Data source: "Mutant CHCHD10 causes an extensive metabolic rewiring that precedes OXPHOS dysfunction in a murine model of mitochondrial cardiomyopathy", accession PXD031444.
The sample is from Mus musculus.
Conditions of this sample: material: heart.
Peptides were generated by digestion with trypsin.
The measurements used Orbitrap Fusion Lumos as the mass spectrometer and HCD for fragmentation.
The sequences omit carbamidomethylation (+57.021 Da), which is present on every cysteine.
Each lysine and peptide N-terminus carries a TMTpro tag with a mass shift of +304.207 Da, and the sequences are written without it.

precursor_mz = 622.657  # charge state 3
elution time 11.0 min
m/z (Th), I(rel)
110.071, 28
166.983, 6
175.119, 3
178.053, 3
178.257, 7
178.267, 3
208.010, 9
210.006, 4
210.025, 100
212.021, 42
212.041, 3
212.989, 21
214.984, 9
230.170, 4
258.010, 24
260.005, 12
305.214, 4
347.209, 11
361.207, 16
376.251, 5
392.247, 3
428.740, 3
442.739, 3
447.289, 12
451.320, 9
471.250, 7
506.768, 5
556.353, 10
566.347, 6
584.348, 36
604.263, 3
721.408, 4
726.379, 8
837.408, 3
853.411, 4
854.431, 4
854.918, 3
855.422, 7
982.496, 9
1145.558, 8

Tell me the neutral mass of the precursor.
1864.949 Da, from (m/z − 1.00728) × 3.

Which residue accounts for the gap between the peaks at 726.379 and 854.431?
The residue mass of glutamine (Q) is 128.059, which matches the gap of 128.052.

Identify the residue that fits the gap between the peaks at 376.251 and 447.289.
Peak-to-peak difference 71.038; matches alanine (A), residue mass 71.037.

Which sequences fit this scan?
AAHHYGAQCDK (99%)

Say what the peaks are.
110.071 [imm(H)], 305.214 [whole tag], 361.207 [b4 2+], 376.251 [b1], 442.739 [b5 2+], 447.289 [b2], 451.320 [y1], 471.250 [b6 2+], 506.768 [b7 2+], 556.353 [a3], 566.347 [y2], 584.348 [b3], 721.408 [b4], 726.379 [y3], 837.408 [y4-NH3], 854.431 [y4], 982.496 [y6], 1145.558 [y7]

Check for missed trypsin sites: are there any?
No missed cleavages.

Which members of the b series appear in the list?
b1, b2, b3, b4, b5, b6 and b7.